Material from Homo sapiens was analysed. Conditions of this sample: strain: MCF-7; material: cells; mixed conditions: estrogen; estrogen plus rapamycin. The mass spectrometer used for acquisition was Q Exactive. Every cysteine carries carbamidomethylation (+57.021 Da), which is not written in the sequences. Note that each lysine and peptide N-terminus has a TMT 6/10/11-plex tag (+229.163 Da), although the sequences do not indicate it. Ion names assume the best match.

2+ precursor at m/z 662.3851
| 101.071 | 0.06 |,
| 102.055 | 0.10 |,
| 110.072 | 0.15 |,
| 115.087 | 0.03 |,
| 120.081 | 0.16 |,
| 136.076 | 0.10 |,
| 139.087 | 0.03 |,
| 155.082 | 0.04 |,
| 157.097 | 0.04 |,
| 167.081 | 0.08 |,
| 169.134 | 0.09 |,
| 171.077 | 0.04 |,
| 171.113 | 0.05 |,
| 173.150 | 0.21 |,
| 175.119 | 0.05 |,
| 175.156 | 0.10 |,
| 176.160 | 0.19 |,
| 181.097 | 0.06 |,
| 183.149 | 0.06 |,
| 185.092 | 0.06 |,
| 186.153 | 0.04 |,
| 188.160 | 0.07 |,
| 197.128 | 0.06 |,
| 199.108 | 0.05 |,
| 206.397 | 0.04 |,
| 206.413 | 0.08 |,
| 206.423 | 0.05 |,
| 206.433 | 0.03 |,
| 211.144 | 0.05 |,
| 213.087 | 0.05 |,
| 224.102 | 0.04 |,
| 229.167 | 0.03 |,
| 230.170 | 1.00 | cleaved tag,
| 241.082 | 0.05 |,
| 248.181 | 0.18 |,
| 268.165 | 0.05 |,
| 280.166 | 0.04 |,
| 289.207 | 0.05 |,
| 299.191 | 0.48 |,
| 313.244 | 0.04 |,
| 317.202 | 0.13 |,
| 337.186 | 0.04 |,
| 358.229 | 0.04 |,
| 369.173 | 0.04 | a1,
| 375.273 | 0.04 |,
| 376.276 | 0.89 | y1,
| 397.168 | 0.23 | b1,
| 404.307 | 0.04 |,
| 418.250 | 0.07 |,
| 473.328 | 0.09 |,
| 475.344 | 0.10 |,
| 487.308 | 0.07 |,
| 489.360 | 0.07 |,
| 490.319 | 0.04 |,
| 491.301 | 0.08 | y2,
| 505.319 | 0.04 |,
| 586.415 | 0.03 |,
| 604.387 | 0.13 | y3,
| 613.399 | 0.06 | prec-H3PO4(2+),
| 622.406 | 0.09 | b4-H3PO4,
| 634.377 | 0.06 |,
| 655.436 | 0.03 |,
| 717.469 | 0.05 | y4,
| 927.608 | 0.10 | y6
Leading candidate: S(ph)PLIIDK
Estimated probability: 0.80
Alternatives: S(ph)PLLEVK [0.15]
More than one peptide fits the precursor and some of the fragments.